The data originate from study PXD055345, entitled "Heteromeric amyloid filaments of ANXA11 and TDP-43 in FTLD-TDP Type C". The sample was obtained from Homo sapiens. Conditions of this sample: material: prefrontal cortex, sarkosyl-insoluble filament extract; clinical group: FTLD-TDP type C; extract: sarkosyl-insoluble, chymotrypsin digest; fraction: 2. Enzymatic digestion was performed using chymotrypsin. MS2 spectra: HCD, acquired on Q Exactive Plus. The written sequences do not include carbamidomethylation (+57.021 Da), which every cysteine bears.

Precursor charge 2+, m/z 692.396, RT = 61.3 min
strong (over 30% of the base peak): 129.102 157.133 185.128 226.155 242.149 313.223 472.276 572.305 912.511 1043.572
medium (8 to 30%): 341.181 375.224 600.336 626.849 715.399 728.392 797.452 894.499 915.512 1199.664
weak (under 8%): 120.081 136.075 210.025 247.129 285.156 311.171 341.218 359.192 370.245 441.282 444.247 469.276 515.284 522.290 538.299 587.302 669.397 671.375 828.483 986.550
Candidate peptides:
#1 ALGVGASIKDPKDL	secure
Modified residues: none
Formula: C61H106N16O20
Explained intensity: 77%
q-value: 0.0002
Protein match: Peroxisomal multifunctional enzyme type 2 (HSD17B4, P51659)
Residues whose order the peaks leave open: A1-L2
Annotation: a2 157.133; b2 185.128; int. PK 226.155; b3 242.149; y2 247.129; int. GVGA 285.156; a4 313.223; int. KDP 341.181; b4 341.218; y3 375.224; a6 441.282; int. SIKD 444.247; b6 469.276; y4 472.276; y10^2 522.290; b7-H2O 538.299; y5 587.302; y12^2 600.336; b13^2 626.849; b8 669.397; y6 715.399; y7 828.483; b10-H2O 894.499; b10 912.511; y8 915.512; y9 986.550; y10 1043.572; y12 1199.664